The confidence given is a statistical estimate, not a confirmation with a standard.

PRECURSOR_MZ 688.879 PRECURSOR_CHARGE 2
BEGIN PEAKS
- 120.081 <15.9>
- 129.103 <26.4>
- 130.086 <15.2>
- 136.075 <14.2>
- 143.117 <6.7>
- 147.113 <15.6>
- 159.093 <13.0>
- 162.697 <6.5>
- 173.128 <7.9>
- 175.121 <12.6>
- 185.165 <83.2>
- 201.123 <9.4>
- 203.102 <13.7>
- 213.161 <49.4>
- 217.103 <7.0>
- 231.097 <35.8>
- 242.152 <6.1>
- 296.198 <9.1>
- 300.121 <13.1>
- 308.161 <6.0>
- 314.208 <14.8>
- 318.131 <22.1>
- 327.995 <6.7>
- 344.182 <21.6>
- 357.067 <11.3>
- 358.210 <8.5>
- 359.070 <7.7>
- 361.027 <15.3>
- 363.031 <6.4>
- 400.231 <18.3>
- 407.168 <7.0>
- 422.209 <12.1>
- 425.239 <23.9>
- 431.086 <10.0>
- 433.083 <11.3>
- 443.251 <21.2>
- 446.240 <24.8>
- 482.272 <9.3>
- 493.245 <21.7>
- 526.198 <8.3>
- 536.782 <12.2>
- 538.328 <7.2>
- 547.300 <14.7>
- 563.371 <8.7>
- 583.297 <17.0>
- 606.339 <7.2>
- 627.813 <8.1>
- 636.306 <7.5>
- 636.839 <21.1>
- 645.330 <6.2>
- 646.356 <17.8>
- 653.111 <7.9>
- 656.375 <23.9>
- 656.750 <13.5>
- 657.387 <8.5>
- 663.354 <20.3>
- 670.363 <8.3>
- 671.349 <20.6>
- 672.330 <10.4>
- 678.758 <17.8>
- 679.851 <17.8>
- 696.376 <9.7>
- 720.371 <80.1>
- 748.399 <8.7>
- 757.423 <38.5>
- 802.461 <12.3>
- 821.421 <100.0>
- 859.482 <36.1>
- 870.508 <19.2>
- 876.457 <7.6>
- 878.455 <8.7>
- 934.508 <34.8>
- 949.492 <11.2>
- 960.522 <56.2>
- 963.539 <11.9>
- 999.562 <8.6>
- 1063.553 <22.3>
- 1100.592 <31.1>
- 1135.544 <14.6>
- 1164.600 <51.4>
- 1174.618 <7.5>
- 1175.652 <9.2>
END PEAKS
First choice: VITQ(+0.98)LTGGLAGM(+15.99)AK
Assignment confidence: high, 99%
Formula: C59H105N15O20S
Monoisotopic mass: 1375.7381 Da
Bonds covered: 10 of 13
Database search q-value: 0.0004
Matched peaks:
m/z 129.103: y1-H2O
m/z 130.086: y1-NH3
m/z 147.113: y1
m/z 185.165: a2
m/z 201.123: y2-NH3
m/z 203.102: internal TQ(+0.98)-CO
m/z 213.161: b2
m/z 231.097: internal TQ(+0.98)
m/z 242.152: internal GLA
m/z 296.198: b3-H2O
m/z 314.208: b3
m/z 344.182: internal ITQ(+0.98)
m/z 358.210: y4-CH4SO
m/z 422.209: y4
m/z 425.239: b4-H2O
m/z 443.251: b4
m/z 493.245: y5
m/z 538.328: b5-H2O
m/z 606.339: y6
m/z 656.375: y8-CH4SO
m/z 657.387: b6
m/z 663.354: y7
m/z 720.371: y8
m/z 757.423: y9-CH4SO
m/z 821.421: y9
m/z 870.508: y10-CH4SO
m/z 934.508: y10
m/z 1063.553: y11
m/z 1100.592: y12-CH4SO
m/z 1164.600: y12

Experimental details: Digestion protease: trypsin. How were the spectra acquired? On LTQ Orbitrap Elite, using HCD.